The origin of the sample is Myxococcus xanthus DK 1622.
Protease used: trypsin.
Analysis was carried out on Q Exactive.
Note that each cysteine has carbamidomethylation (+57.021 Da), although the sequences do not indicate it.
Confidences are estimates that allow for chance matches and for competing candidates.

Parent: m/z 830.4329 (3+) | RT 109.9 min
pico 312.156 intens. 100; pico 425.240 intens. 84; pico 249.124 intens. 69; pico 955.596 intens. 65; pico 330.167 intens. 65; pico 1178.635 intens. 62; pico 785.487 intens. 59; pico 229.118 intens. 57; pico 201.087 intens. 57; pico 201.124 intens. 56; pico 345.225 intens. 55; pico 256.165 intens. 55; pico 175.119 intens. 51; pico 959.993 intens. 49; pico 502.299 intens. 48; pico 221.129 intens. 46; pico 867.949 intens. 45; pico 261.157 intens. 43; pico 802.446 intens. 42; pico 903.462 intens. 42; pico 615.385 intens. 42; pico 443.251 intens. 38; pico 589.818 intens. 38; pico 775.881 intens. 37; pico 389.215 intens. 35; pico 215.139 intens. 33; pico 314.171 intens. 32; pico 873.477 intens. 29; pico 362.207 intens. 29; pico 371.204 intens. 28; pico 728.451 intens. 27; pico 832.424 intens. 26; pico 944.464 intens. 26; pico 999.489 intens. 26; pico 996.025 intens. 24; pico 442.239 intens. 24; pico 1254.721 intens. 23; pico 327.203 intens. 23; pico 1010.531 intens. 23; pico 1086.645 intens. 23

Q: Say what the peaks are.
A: {"175.119": "y1", "201.087": "b2", "256.165": "ALA internal", "314.171": "b3", "327.203": "ALAA internal", "345.225": "y3", "442.239": "y4-H2O", "589.818": "y12++", "775.881": "y16++", "802.446": "y8", "832.424": "y17++", "867.949": "y18++", "873.477": "y9", "903.462": "y19++", "1010.531": "y10", "1178.635": "y12"}

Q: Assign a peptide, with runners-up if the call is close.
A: EALWALAALADADPAHASALADGLR [very strong, 98%]